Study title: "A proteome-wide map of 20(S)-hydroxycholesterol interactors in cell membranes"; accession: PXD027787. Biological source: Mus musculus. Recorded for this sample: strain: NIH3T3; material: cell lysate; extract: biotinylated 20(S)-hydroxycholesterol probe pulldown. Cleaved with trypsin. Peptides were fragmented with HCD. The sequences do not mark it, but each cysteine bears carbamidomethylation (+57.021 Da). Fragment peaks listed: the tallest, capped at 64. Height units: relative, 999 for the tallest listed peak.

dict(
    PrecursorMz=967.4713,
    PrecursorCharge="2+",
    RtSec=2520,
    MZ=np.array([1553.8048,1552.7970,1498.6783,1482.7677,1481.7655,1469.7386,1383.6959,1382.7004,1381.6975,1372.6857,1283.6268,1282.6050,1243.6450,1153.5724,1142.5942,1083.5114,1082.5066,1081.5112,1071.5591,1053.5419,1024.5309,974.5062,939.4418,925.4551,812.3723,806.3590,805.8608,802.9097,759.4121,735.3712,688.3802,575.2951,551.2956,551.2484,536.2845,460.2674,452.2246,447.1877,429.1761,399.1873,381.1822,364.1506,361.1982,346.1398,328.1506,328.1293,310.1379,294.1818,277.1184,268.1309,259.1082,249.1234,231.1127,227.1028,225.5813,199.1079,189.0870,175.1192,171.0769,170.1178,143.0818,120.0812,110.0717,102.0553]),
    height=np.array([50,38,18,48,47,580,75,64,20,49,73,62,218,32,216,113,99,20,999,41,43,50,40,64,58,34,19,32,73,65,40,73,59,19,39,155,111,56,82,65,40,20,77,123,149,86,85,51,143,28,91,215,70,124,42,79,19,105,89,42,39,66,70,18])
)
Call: EFSTPETAPSQALDVWR
Confidence in the match: 99%
Also possible: -
Mods: none
Error: +3.3 ppm
Matched intensity: 70%
Bond coverage: 14 of 16
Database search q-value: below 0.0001
Protein match: Oncostatin-M-specific receptor subunit beta (Osmr, O70458)
Protein positions: 419-435
Protein's organism: Mus musculus
Stretches of unproven order: E1-F2, S10-Q11
Fragment assignments:
y_1: 175.1192
y_2: 361.1982
y_3: 460.2674
y_4: 575.2951
y_5: 688.3802
y_6: 759.4121
y_8: 974.5062
y_9: 1071.5591
y_9²⁺: 536.2845
y_10: 1142.5942
y_11: 1243.6450
y_12: 1372.6857
y_13: 1469.7386
y_13²⁺: 735.3712
b_2: 277.1184
b_3: 364.1506
y_9-H2O: 1053.5419
b_2-H2O: 259.1082
b_3-H2O: 346.1398
b_4-H2O: 447.1877
a_1: 102.0553
a_2: 249.1234
internal ST-H2O: 171.0769
internal ST: 189.0870
internal TP: 199.1079
internal PE: 227.1028
internal TPE-H2O: 310.1379
internal TPE: 328.1506
internal PETA: 399.1873
imm F: 120.0812